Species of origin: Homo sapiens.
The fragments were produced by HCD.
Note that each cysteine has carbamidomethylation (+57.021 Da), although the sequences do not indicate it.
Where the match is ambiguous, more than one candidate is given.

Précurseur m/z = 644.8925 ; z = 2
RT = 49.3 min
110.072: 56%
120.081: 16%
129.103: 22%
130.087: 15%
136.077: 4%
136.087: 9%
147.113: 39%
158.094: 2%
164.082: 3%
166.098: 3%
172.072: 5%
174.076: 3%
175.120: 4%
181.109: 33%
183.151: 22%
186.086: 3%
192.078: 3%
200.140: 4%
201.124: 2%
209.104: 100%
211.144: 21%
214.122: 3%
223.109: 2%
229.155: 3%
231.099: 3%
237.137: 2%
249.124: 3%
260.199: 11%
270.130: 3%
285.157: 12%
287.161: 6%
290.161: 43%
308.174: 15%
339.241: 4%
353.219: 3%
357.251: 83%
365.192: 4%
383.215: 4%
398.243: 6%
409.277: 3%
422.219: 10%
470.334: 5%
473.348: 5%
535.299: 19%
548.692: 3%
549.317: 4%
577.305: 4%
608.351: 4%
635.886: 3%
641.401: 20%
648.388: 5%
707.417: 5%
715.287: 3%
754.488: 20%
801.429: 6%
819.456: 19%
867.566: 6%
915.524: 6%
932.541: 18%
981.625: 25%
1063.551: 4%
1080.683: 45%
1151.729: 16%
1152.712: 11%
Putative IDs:
  HAVNLLGNLPLK (99%)
Molecular formula: C59H101N17O15; Monoisotopic mass: 1287.7663 Da; Share of listed intensity explained: 84%; From protein: Chaperone Ric-8A (RIC8A, Q9NPQ8); Protein positions: 274-285; Precursor neutral mass: 1287.770 Da
Peak assignments: 147.11 y1 +K, 260.20 y2 +L, 357.25 y3 +P, 470.33 y4 +L, 641.40 y6 +GN, 754.49 y7 +L, 867.57 y8 +L, 981.63 y9 +N, 1080.68 y10 +V, 1151.73 y11 +A, 209.10 b2 +HA, 308.17 b3 +V, 422.22 b4 +N, 535.30 b5 +L, 648.39 b6 +L, 819.46 b8 +GN, 932.54 b9 +L, 129.10 y1-H2O, 130.09 y1-NH3, 339.24 y3-H2O, 290.16 b3-H2O, 801.43 b8-H2O, 915.52 b9-NH3, 181.11 a2, 635.89 parent-H2O++, 172.07 int. GN, 183.15 int. LP-CO, 211.14 int. LP, 214.12 int. VN, 285.16 int. AVN, 398.24 int. AVNL, 110.07 immonium H